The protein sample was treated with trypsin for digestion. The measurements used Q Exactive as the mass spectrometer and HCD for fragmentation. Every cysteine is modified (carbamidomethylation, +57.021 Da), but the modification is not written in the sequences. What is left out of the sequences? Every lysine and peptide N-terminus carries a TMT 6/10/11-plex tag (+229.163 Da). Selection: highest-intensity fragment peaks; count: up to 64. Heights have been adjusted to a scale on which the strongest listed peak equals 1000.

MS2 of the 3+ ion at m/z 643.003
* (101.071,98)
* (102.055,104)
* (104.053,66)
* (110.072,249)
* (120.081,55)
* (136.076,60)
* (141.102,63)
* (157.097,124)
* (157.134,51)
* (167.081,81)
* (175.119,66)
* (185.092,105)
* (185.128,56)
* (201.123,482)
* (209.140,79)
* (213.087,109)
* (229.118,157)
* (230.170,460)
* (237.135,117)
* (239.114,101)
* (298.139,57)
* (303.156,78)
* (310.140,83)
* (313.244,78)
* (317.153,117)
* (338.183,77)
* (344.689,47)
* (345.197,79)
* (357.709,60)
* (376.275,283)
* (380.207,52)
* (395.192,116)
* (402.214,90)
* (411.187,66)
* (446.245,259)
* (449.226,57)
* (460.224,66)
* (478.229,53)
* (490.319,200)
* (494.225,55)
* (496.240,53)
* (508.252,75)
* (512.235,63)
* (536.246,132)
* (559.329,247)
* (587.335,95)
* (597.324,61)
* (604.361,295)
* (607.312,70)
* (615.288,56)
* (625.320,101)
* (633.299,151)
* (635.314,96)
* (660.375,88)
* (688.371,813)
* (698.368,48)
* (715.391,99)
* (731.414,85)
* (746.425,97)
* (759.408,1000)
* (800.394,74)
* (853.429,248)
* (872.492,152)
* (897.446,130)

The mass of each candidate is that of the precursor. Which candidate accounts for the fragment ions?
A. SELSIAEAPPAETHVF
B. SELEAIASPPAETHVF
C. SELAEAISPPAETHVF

(B)
The b and y ion matches total 6 for A, 9 for B and 7 for C.

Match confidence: 0.99
Ions assigned: y3 +HVF 402.214 | y7 800.394 | y8 +P 897.446 | y8^2 449.226 | b2 +SE 446.245 | b3 +L 559.329 | b4 +E 688.371 | b5 +A 759.408 | b6 +I 872.492 | a4 660.375 | a5 731.414 | PAE internal 298.139 | THV internal 338.183 | PPAE internal 395.192 | PPAET internal 496.240 | PAETH internal 536.246 | PPAETH internal 633.299 | PAETHV internal 635.314 | Imm-E 102.055 | Imm-H 110.072 | Imm-F 120.081 | whole tag 230.170